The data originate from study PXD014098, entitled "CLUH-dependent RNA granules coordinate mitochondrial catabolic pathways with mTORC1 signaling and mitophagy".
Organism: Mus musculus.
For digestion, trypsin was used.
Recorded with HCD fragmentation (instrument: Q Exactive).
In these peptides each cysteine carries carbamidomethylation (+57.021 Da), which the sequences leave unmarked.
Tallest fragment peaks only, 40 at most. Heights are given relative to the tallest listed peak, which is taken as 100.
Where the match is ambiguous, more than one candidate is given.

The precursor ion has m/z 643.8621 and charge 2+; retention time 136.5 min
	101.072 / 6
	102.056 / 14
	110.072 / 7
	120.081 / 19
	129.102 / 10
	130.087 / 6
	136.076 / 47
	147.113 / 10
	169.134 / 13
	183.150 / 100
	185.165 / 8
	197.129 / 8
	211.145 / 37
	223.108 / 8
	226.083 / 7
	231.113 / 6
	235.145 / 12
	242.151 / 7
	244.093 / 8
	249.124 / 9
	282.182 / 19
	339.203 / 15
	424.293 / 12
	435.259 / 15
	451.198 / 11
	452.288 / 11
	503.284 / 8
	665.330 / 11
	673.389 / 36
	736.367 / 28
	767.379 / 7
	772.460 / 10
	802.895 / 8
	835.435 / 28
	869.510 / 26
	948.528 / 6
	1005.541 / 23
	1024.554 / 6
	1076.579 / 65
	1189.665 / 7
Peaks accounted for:
147.113  y1 +K
451.198  y4 +SGC
665.330  y6 +TL
736.367  y7 +A
835.435  y8 +V
948.528  y9 +L
1005.541  y10 +G
1076.579  y11 +A
1189.665  y12 +I
211.145  b2 +PI
282.182  b3 +A
339.203  b4 +G
452.288  b5 +L
129.102  y1-H2O
130.087  y1-NH3
183.150  a2
424.293  a5
242.151  internal IAG
Candidate: PIAGLVATLSGCK, 99%
PTMs: only the fixed ones; Monoisotopic mass: 1285.7064 Da; Share of listed intensity explained: 59%; Bond coverage: 9 of 12; Organism: Mus musculus; Observed mass: 1285.710 Da